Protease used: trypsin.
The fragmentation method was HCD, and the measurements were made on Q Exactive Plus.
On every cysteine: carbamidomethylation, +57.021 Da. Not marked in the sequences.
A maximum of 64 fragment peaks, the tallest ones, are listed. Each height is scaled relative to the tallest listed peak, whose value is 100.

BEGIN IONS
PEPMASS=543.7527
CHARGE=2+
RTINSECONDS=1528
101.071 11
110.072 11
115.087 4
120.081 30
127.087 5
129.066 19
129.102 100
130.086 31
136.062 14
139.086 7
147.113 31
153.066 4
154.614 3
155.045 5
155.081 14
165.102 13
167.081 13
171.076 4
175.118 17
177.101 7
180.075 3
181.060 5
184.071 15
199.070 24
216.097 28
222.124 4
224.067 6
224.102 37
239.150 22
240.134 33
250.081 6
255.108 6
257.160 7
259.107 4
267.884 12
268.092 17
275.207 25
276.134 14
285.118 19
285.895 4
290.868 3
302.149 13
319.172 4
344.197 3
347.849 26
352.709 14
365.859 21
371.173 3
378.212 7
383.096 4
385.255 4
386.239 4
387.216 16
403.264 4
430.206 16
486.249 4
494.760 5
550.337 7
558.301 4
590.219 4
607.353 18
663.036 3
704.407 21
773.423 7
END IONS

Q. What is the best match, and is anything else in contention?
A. TNS[+79.9663]PGFQKK, almost certain, 99%

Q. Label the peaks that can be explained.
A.
129.102	y1-H2O
130.086	y1-NH3
147.113	y1
120.081	F immonium
216.097	b2
275.207	y2
199.070	b2-NH3
704.407	y6
285.118	b3-H3PO4
607.353	y5
430.206	internal-PGFQ
387.216	y7-H3PO4++
352.709	y6++
302.149	internal-PGF
101.071	Q immonium
550.337	y4
773.423	y7-H3PO4
494.760	parent-H3PO4++
383.096	b3
403.264	y3
385.255	y3-H2O
386.239	y3-NH3
558.301	internal-PGFQK
344.197	y6-NH3++

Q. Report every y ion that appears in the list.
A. y1, y2, y3, y4, y5 and y6.

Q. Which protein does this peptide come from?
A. RNA-binding protein 26 (RBM26, Q5T8P6), residues 516 to 524.

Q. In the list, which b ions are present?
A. b2 and b3.